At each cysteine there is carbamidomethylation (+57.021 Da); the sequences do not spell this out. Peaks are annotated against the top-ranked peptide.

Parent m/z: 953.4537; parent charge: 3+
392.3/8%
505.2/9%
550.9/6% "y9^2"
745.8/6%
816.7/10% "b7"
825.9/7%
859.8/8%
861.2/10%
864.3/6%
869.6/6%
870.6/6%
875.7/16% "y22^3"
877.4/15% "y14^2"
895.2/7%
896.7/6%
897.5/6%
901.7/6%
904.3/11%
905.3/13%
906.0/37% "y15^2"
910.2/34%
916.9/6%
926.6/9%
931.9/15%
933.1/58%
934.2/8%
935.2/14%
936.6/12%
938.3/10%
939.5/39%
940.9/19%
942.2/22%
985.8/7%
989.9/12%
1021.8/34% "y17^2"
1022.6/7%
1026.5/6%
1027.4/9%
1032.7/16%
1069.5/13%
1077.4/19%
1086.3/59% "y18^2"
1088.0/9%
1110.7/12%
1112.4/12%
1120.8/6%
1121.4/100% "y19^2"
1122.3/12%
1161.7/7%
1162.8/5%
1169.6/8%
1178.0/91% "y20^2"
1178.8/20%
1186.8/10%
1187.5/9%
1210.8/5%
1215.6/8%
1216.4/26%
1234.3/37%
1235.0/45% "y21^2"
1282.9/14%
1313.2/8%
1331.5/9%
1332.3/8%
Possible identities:
  SFRILAQMTGTEYMQ[+0.9840]DPDEEALRR (prob. 0.35)
Measured neutral mass: 2857.339 Da

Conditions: The sample material stems from Mus musculus. Protease used: trypsin. Spectra from LTQ Orbitrap Elite, fragmentation method CID. Fragment tolerance: 0.5 m/z.